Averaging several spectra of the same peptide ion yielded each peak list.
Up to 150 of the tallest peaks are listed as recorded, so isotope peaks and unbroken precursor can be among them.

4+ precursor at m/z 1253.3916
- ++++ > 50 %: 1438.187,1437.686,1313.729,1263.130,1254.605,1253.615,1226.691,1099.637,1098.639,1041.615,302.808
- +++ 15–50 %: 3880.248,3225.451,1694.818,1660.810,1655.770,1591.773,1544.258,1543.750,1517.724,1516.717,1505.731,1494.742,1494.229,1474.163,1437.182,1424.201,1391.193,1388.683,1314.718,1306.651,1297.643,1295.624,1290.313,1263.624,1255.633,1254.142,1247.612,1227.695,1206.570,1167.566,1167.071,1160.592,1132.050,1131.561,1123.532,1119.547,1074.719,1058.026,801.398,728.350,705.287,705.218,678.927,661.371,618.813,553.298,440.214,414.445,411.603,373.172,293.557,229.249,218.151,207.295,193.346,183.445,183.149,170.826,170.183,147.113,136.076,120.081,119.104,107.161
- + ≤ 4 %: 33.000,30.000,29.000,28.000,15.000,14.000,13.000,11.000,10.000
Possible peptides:
1. IPDNISDDLASIFDPFGNAVHTALSFDLVGEDVLVSGAGPIGIMAAAVAK	60%
Peak assignments:
120.081 → imm(F)
147.113 → y1
183.149 → a2
218.151 → y2
440.214 → b4
553.298 → b5
661.371 → y7
1041.615 → y11
1098.639 → y12
1099.637 → y12 isotope
1123.532 → b11-H2O
1226.691 → y14
1227.695 → y14 isotope
1297.643 → b25-NH3++
1313.729 → y15
1314.718 → y15 isotope
1437.182 → b27++
1437.686 → b27++ isotope
1438.187 → b27++ 2nd isotope
1516.717 → b14
1517.724 → b14 isotope

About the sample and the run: Source species: Escherichia coli. The fragmentation method was HCD.